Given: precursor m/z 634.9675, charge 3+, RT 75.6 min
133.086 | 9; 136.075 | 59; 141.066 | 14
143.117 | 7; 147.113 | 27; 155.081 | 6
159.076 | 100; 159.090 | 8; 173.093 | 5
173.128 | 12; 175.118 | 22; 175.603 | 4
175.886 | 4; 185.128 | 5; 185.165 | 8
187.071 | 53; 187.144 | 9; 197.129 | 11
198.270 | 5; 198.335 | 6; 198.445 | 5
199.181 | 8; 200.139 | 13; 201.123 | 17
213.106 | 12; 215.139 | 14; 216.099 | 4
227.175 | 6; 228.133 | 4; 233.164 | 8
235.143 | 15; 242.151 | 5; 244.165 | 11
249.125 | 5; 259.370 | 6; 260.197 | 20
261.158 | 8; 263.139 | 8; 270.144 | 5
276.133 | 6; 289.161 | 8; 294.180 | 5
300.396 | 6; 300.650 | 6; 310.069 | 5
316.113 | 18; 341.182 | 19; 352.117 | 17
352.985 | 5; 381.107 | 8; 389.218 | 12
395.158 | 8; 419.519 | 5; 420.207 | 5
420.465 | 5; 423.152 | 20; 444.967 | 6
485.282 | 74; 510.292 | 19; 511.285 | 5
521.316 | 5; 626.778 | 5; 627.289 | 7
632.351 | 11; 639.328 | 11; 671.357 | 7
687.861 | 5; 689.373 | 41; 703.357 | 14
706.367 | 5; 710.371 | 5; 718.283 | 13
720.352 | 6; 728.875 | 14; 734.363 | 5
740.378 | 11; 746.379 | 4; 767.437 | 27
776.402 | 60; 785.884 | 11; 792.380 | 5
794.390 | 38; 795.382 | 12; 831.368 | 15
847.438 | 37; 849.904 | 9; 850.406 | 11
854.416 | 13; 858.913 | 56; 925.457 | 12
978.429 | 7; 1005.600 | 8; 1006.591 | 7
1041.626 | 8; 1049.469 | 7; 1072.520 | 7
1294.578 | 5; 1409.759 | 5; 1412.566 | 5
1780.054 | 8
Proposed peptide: DAEMDRIFANTESYLK
Est. probability: 0.99
Modifications: none
Monoisotopic mass: 1901.8829 Da
Mass error: -1.2 ppm
Matched intensity: 41%
Bonds covered: 13 of 15
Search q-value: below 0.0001
Source protein: Nuclear cap-binding protein subunit 1 (NCBP1, Q09161)
Protein positions: 189-204
Organism: Homo sapiens
Observed mass: 1901.881 Da
Residues the ladder does not order: D1-A2, S13-Y14
Matched peaks:
* 136.075 = imm. Y
* 147.113 = y1
* 159.076 = a2
* 187.071 = b2
* 233.164 = internal-IF-CO
* 260.197 = y2
* 261.158 = internal-IF
* 316.113 = b3
* 510.292 = y4
* 639.328 = y5
* 671.357 = y11^2
* 718.283 = b6
* 720.352 = y12-NH3^2
* 728.875 = y12^2
* 740.378 = y6
* 785.884 = y13-NH3^2
* 794.390 = y13^2
* 831.368 = b7
* 849.904 = y14-H2O^2
* 850.406 = y14-NH3^2
* 854.416 = y7
* 858.913 = y14^2
* 925.457 = y8
* 978.429 = b8
* 1049.469 = b9
* 1072.520 = y9

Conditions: The sample was prepared from Homo sapiens. The sample: strain: HEK293; material: cell lysate; extract: GFP-Trap affinity pull-down. The protease here was trypsin. Instrument = Q Exactive HF-X; fragmentation = HCD.